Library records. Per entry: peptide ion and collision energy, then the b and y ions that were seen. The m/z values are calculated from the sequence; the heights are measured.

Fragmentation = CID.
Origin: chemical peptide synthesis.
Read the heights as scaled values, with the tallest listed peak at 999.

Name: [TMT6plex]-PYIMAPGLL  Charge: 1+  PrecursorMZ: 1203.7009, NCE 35
490.29 ... 120 <b2>
603.37 ... 300 <b3>
734.41 ... 579 <b4>
805.45 ... 999 <b5>
902.50 ... 20 <b6>
959.52 ... 90 <b7>
1072.61 ... 360 <b8>

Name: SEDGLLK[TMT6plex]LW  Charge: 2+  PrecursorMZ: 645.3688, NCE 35
205.10 ... 50 <y1>
217.08 ... 10 <b2>
318.18 ... 230 <y2>
332.11 ... 30 <b3>
389.13 ... 20 <b4>
479.82 ... 30 <y6(2+)>
486.78 ... 310 <b7(2+)>
502.21 ... 90 <b5>
537.33 ... 90 <y7(2+)>
543.32 ... 999 <b8(2+)>
601.85 ... 30 <y8(2+)>
615.30 ... 150 <b6>
675.44 ... 390 <y3>
788.52 ... 310 <y4>
901.61 ... 20 <y5>
958.63 ... 20 <y6>
972.56 ... 450 <b7>
1073.66 ... 30 <y7>
1085.64 ... 120 <b8>

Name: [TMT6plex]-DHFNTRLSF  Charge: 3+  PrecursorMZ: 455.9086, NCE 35
166.09 ... 120 <y1>
241.63 ... 180 <b2(2+)>
253.12 ... 60 <y2>
315.17 ... 190 <b3(2+)>
345.20 ... 180 <b1>
366.20 ... 20 <y3>
369.20 ... 20 <y6(2+)>
372.19 ... 350 <b4(2+)>
422.71 ... 60 <b5(2+)>
442.73 ... 210 <y7(2+)>
482.26 ... 999 <b2>
500.76 ... 100 <b6(2+)>
511.26 ... 40 <y8(2+)>
522.30 ... 60 <y4>
557.30 ... 100 <b7(2+)>
600.82 ... 260 <b8(2+)>
623.35 ... 290 <y5>
629.32 ... 30 <b3>
737.39 ... 509 <y6>
884.46 ... 80 <y7>

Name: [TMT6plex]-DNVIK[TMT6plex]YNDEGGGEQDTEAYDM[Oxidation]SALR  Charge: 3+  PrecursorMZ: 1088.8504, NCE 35
345.20 ... 91 <b1>
459.24 ... 45 <b2>
514.83 ... 91 <b5(2+)>
558.31 ... 91 <b3>
593.31 ... 182 <y5>
596.36 ... 45 <b6(2+)>
653.38 ... 45 <b7(2+)>
671.39 ... 45 <b4>
708.33 ... 45 <y6>
710.90 ... 908 <b8(2+)>
775.42 ... 318 <b9(2+)>
803.93 ... 136 <b10(2+)>
832.44 ... 91 <b11(2+)>
860.95 ... 45 <b12(2+)>
871.40 ... 91 <y7>
925.47 ... 227 <b13(2+)>
942.43 ... 136 <y8>
989.50 ... 136 <b14(2+)>
1028.65 ... 45 <b5>
1047.01 ... 636 <b15(2+)>
1071.48 ... 91 <y9>
1162.06 ... 363 <b17(2+)>
1172.53 ... 363 <y10>
1191.71 ... 45 <b6>
1197.58 ... 136 <b18(2+)>
1279.11 ... 182 <b19(2+)>
1287.55 ... 91 <y11>
1297.58 ... 91 <y21(2+)>
1336.62 ... 999 <b20(2+)>
1403.66 ... 45 <y23(2+)>
1415.61 ... 91 <y12>
1420.78 ... 91 <b8>
1460.68 ... 227 <y24(2+)>
1544.65 ... 45 <y13>
1545.72 ... 182 <b24(2+)>
1715.72 ... 91 <y16>
1844.76 ... 182 <y17>